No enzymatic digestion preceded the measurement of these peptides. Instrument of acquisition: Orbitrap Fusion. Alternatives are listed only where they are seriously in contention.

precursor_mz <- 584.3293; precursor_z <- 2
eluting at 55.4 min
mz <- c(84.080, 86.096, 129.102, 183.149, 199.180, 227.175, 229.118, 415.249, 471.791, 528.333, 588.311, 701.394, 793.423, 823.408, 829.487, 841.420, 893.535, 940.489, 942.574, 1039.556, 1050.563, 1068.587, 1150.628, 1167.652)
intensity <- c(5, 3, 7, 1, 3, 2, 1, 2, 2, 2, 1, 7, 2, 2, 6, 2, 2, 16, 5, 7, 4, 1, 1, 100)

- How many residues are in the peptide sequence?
  A total of 9 residues.

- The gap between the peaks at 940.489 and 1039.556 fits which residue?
  Observed 99.067, residue mass 99.068, matched to valine (V).

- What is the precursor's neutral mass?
  Neutral mass = 2 × (m/z − 1.00728) = 1166.644 Da.

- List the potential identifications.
  1. KVFNRYLEV 0.99

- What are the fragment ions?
    1167.652 precursor+
  940.489 y7+
  1039.556 y8+
  84.080 immonium K-NH3
  1050.563 b8+
  86.096 immonium L/I
  793.423 y6+
  229.118 y2-H2O+

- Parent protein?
  Serine/threonine-protein phosphatase 2A activator (PTPA, Q15257), residues 218 to 226.